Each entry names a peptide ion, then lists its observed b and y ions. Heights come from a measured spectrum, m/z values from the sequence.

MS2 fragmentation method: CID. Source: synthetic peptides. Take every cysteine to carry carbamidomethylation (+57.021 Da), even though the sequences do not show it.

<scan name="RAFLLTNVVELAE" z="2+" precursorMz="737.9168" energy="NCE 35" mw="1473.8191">
<mzs>219.098 332.182 375.214 458.274 461.224 488.298 507.808 560.293 572.330 601.382 628.872 659.361 664.390 702.430 773.404 816.473 874.452 915.541 987.536 1014.609 1100.620 1143.652 1256.736 1327.773</mzs>
<intensities>20 30 10 20 40 10 40 40 320 30 440 40 999 60 10 20 20 70 20 90 20 160 100 20</intensities>
<assignment>"y2" "y3" "b3" "b8 2+" "y4" "b4" "b9 2+" "y5" "b10 2+" "b5" "b11 2+" "y6" "b12 2+" "b6" "y7" "b7" "y8" "b8" "y9" "b9" "y10" "b10" "b11" "b12"</assignment>
</scan>

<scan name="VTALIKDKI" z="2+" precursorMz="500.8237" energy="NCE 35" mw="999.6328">
<mzs>201.123 260.197 272.160 308.705 365.247 371.229 375.224 385.245 400.766 435.276 451.289 616.403 626.424 729.487 741.451 800.524 869.545 901.572</mzs>
<intensities>229 177 94 21 83 62 135 270 999 552 531 593 31 343 239 697 219 83</intensities>
<assignment>"b2" "y2" "b3" "y5 2+" "y6 2+" "b7 2+" "y3" "b4" "y7 2+" "b8 2+" "y8 2+" "y5" "b6" "y6" "b7" "y7" "b8" "y8"</assignment>
</scan>

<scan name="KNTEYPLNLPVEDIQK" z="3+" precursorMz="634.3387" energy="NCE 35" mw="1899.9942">
<mzs>243.145 275.171 367.179 388.255 414.727 423.721 471.269 473.235 480.743 503.282 528.290 537.285 584.832 585.811 699.867 714.890 731.393 733.352 779.412 813.922 828.446 846.436 877.952 886.957 941.530 960.479 1055.573 1073.563</mzs>
<intensities>20 10 40 30 490 30 110 20 180 60 200 999 20 70 50 10 50 30 20 20 929 60 50 10 50 110 70 150</intensities>
<assignment>"b2" "y2" "b6 2+" "y3" "y7 2+" "b7 2+" "y8 2+" "b4" "b8 2+" "y4" "y9 2+" "b9 2+" "y10 2+" "b10 2+" "b12 2+" "y12 2+" "y6" "b6" "y13 2+" "b14 2+" "y7" "b7" "b15 2+" "y15 2+" "y8" "b8" "y9" "b9"</assignment>
</scan>